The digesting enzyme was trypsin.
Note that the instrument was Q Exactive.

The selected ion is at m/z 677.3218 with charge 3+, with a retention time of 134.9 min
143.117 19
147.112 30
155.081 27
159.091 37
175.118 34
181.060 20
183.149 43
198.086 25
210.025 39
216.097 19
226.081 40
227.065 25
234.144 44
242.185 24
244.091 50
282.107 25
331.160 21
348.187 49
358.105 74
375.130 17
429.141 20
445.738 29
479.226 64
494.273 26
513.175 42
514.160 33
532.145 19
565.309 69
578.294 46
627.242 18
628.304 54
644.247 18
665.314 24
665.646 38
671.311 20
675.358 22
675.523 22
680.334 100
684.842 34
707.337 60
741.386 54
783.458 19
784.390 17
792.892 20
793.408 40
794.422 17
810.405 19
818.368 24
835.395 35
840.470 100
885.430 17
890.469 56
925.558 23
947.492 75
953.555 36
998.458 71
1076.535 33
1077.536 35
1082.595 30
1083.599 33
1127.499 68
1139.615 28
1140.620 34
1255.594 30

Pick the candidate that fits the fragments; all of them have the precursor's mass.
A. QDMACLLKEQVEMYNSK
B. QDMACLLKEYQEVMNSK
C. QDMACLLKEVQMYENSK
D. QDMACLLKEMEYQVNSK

Best fit: B

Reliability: almost certain, 99%
Fragment ions: 358.105: b3-NH3; 998.458: y8; 1127.499: y9; 479.226: y4; 707.337: y6; 628.304: y10^2; 741.386: y12^2; 244.091: b2; 348.187: y3; 578.294: y5; 234.144: y2; 226.081: b2-H2O; 835.395: y7; 684.842: y11^2; 1255.594: y10; 147.112: y1; 227.065: b2-NH3; 242.185: int LK; 818.368: y7-NH3; 331.160: y3-NH3; 671.311: p-H2O^3; 429.141: b4-NH3; 792.892: y13^2; 532.145: b5-NH3; 216.097: a2; 644.247: b6-H2O; 375.130: b3; 885.430: b8-H2O